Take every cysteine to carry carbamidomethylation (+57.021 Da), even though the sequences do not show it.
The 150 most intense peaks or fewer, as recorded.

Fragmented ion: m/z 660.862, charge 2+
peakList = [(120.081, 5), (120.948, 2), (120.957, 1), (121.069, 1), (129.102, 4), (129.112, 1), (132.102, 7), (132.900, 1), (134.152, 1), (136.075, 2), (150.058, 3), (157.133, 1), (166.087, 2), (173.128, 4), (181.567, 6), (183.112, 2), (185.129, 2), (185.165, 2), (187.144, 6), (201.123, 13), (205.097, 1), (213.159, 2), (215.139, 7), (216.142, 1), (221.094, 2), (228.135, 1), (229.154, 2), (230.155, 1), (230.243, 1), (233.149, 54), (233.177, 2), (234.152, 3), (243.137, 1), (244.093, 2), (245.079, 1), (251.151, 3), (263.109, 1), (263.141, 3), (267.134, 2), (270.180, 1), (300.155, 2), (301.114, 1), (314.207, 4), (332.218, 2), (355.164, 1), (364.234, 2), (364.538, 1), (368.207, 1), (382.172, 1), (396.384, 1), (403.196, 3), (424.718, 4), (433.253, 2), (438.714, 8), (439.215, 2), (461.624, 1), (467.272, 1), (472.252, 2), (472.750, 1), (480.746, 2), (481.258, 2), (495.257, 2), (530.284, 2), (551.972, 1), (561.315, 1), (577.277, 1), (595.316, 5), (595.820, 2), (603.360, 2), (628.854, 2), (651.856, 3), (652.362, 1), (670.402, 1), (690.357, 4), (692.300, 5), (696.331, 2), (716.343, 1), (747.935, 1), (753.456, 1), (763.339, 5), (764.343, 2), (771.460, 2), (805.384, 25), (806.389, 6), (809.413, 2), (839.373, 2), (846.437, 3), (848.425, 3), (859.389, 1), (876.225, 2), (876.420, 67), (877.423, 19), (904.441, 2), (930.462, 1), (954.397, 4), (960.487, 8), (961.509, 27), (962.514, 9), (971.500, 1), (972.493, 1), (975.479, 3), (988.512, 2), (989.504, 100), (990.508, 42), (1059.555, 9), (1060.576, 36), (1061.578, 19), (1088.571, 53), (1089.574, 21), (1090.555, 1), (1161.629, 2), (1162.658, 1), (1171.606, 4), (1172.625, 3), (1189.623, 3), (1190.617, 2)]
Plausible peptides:
- IYRGAEDALVTL: very high
Mods: none; Formula: C59H97N15O19; Source protein: RNA 2'-O-methyltransferase FBLL1 (FBLL1, A6NHQ2); Protein positions: 110-121
What each peak is: 989.50 [b9] | 876.42 [b8] | 233.15 [y2] | 1088.57 [b10] | 990.51 [b9 isotope] | 1060.58 [a10] | 961.51 [a9] | 805.38 [b7] | 1089.57 [b10 isotope] | 1061.58 [a10 isotope] | 877.42 [b8 isotope] | 201.12 [internal VT] | 962.51 [a9 isotope] | 438.71 [b8++] | 215.14 [y2-H2O] | 132.10 [y1] | 806.39 [b7 isotope] | 595.32 [b11++] | 173.13 [internal VT-CO] | 314.21 [y3-H2O] | 690.36 [b6] | 1171.61 [b11-H2O] | 234.15 [y2 isotope] | 651.86 [parent-H2O++] | 403.20 [b7++] | 1189.62 [b11] | 848.43 [a8] | 185.17 [internal LV-CO] | 433.25 [b3] | 595.82 [b11++ isotope] | 136.08 [immonium Y] | 332.22 [y3] | 495.26 [b9++] | 183.11 [internal VT-H2O] | 213.16 [internal LV] | 185.13 [internal AL] | 439.22 [b8++ isotope] | 300.16 [internal DAL] | 1161.63 [a11] | 1190.62 [b11 isotope] | 971.50 [b9-H2O] | 859.39 [b8-NH3] | 157.13 [internal AL-CO] | 245.08 [internal ED] | 561.32 [b5] | 652.36 [parent-H2O++ isotope] | 216.14 [y2-H2O isotope]

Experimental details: The biological material was derived from Homo sapiens. The study determines cryo-EM structures of assembled TDP-43 filaments from prefrontal cortex of individuals with type A FTLD-TDP. Mass spectrometry of the sarkosyl-insoluble, pronase-treated filament fraction was used to identify post-translational modifications of assembled TDP-43. The two runs are STAGE-tip fractions of chymotryptic digests; there is no control group. Enzymatic digestion was performed using chymotrypsin. Acquisition details: instrument Orbitrap Eclipse, fragmentation HCD.